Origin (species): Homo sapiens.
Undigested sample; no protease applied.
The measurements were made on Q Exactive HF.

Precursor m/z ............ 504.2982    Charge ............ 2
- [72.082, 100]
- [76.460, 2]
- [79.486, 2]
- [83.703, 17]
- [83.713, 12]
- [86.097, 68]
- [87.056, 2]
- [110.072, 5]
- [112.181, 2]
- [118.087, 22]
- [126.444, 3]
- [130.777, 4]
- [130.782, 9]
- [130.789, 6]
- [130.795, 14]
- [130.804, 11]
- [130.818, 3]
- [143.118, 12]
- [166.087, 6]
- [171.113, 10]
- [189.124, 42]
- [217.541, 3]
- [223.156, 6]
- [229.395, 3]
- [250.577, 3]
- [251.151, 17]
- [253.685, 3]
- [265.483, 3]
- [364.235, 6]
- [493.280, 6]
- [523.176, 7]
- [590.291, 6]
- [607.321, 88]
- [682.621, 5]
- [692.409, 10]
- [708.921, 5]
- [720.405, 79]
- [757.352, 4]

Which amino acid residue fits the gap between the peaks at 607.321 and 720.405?
Gap: 113.084 | Match: leucine or isoleucine (L/I) | Residue mass: 113.084

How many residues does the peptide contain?
9 residues in total.

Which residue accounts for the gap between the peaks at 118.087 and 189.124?
That is a gap of 71.037, so it matches alanine (A) (residue mass 71.037).

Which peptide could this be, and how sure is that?
HIIENIVAV (99%)

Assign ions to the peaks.
m/z 118.087: y1+
m/z 189.124: y2+
m/z 251.151: b2+
m/z 364.235: b3+
m/z 493.280: b4+
m/z 607.321: b5+
m/z 720.405: b6+
m/z 171.113: y2-H2O+
m/z 590.291: b5-NH3+
m/z 223.156: a2+
m/z 692.409: a6+
m/z 72.082: imm V
m/z 86.097: imm L/I
m/z 87.056: imm N
m/z 110.072: imm H

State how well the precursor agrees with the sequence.
The mass error is +0.7 ppm, as the calculated m/z is 504.2978.

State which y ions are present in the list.
y1 and y2.